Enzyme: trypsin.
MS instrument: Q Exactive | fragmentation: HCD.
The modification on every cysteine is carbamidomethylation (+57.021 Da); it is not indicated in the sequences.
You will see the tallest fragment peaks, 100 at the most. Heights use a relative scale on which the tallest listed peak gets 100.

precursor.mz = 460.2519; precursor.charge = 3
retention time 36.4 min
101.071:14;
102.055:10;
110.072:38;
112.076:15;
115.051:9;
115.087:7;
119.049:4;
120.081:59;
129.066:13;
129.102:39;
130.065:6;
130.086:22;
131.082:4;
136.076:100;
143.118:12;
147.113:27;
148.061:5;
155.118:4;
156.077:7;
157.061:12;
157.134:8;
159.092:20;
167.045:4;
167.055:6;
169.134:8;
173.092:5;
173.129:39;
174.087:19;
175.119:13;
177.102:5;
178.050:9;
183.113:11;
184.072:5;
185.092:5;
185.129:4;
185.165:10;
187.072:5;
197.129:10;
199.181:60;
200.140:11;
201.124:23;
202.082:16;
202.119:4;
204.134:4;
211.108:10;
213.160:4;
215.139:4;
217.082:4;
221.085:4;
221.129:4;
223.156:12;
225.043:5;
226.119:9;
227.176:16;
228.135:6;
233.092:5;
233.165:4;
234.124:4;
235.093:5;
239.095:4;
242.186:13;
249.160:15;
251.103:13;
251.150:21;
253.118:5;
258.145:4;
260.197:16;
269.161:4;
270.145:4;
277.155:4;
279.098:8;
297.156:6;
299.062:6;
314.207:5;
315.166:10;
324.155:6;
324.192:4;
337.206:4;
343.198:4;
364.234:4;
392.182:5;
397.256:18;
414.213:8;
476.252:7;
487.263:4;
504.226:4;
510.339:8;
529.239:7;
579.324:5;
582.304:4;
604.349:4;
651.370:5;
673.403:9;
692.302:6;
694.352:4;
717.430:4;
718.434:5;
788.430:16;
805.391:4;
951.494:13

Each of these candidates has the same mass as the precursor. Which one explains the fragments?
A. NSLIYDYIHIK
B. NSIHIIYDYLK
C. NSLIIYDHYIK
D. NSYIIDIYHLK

NSLIYDYIHIK (A). Counting the matched b and y ions gives 11 for A, 4 for B, 6 for C and 7 for D.

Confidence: 99%
What each peak is: 136.076 [immonium Y] | 129.102 [y1-H2O] | 110.072 [immonium H] | 147.113 [y1] | 130.086 [y1-NH3] | 174.087 [a2] | 397.256 [y3] | 202.082 [b2] | 788.430 [y6] | 260.197 [y2] | 242.186 [y2-H2O] | 951.494 [y7] | 315.166 [b3] | 673.403 [y5] | 510.339 [y4] | 414.213 [int. YIH] | 476.252 [y7²⁺] | 529.239 [int. DYIH] | 297.156 [b3-H2O] | 314.207 [int. SLI] | 392.182 [int. IYD] | 184.072 [b2-H2O] | 364.234 [int. IHI] | 337.206 [y5²⁺]